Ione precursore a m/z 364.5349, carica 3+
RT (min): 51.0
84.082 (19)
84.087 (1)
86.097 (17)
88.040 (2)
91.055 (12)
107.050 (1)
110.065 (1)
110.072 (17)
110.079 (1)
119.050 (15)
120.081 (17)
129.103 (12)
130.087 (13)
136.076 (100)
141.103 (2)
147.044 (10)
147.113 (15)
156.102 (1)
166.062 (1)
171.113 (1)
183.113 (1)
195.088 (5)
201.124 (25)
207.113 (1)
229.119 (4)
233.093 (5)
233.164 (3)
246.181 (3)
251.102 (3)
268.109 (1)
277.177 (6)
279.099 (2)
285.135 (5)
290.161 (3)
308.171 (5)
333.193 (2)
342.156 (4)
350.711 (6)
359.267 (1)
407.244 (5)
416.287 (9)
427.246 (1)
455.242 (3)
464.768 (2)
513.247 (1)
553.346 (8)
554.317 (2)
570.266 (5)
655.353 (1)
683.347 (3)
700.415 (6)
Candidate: YDLFHGLVK
P(correct): 99%
Also possible: nothing close
PTMs: none | Explained intensity: 81% | Bond coverage: 8 of 8 | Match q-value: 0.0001 | Observed mass: 1090.583 Da | Residues the ladder does not order: none
Labelled peaks: imm(Y) 136.076, int(DL-CO) 201.124, imm(K-NH3) 84.082, imm(F) 120.081, imm(L/I) 86.097, imm(H) 110.072, y1+ 147.113, y1-NH3+ 130.087, y1-H2O+ 129.103, y4+ 416.287, y5+ 553.346, y6+ 700.415, y6++ 350.711, y5++ 277.177, int(HG) 195.088, int(FH) 285.135, int(HGL) 308.171, int(HGLV) 407.244, int(FHG) 342.156, int(DL) 229.119, int(LFHG) 455.242, y2+ 246.181, a2+ 251.102, b2+ 279.099, y8++ 464.768, imm(D) 88.040, int(GL) 171.113, int(DLFH) 513.247, y3+ 359.267

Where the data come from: Digestion was done with trypsin. These are HCD spectra.